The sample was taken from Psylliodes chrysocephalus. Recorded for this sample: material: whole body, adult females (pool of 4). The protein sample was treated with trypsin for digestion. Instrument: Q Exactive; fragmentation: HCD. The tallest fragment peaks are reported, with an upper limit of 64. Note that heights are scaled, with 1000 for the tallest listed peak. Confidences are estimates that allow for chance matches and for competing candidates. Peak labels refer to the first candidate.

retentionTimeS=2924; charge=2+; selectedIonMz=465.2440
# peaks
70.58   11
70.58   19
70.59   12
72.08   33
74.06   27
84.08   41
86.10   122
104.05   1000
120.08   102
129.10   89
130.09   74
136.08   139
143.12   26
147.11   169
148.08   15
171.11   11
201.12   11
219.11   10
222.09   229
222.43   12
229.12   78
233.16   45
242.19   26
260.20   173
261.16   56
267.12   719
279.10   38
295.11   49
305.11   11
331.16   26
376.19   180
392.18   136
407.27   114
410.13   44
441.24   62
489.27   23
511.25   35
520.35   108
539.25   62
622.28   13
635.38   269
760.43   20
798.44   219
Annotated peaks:
104.05  Imm-M
267.12  a2+
635.38  y5+
798.44  y6+
376.19  int. DLF
260.20  y2+
147.11  y1+
136.08  Imm-Y
392.18  int. YDL
86.10  Imm-L/I
407.27  y3+
520.35  y4+
120.08  Imm-F
129.10  y1-H2O+
229.12  int. DL
130.09  y1-NH3+
539.25  int. YDLF
261.16  int. LF
295.11  b2+
233.16  int. LF-CO
410.13  b3+
84.08  Imm-K-NH3
279.10  int. YD
242.19  y2-H2O+
489.27  int. DLFI
201.12  int. DL-CO
First choice: MYDLFIK
Posterior probability: 99%
Chemical formula: C45H68N8O11S
Error: +0.7 ppm
Explained intensity: 88%
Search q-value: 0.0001
Protein: Succinate--CoA ligase [ADP-forming] subunit beta, mitochondrial (PSYICH_LOCUS8601, A0A9P0CZ46)
Neutral mass: 928.473 Da
Residues the ladder does not order: none